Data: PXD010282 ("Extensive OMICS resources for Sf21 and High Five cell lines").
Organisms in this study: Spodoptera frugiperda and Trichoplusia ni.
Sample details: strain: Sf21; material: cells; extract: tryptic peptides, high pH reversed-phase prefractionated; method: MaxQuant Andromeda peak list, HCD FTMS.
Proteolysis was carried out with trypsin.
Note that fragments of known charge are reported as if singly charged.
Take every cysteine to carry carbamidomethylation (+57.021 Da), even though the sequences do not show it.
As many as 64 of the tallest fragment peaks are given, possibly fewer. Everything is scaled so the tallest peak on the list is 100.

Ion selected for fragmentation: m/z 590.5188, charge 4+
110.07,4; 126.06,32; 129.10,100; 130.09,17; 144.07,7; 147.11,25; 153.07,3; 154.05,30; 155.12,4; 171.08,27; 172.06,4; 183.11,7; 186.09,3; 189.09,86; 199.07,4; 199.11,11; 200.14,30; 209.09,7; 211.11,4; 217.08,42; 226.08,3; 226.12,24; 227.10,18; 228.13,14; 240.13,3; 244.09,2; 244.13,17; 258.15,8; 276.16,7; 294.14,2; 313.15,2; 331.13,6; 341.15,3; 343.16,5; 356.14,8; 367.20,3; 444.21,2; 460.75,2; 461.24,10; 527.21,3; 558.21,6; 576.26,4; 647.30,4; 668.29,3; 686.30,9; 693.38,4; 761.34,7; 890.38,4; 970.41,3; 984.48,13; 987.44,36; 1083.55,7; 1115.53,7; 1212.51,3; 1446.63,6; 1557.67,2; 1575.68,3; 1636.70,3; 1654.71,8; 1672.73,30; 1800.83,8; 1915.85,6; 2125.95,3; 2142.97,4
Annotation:
129.10  y1-H2O
189.09  a2
217.08  b2
987.44  y9
200.14  int(NL-CO)
1672.73  y15
147.11  y1
227.10  int(PE)
130.09  y1-NH3
244.13  int(DK)
228.13  int(NL)
199.11  int(PE-CO)
461.24  y4
686.30  int(PEESDK)
258.15  y2-H2O
356.14  int(PEE)
1800.83  y16
1654.71  y15-H2O
761.34  y7
209.09  int(PE-H2O)
276.16  y2
1115.53  y10
1915.85  y17
558.21  int(PEESD)
331.13  b3
1446.63  y13
343.16  int(NLD)
576.26  y5
2142.97  y19
199.07  b2-H2O
647.30  y6
890.38  y8
1575.68  y14
527.21  int(PENAD)
186.09  int(NA)
970.41  y9-NH3
341.15  int(PEN)
2125.95  y19-NH3
244.09  int(EN)
1557.67  y14-H2O
444.21  b4
Peptide call: SENLDKPEESDKPENADNAEK (99%)
Modified residues: none
Formula: C95H151N27O43
Explained intensity: 75%
Bonds covered: 16 of 20
Observed mass: 2358.046 Da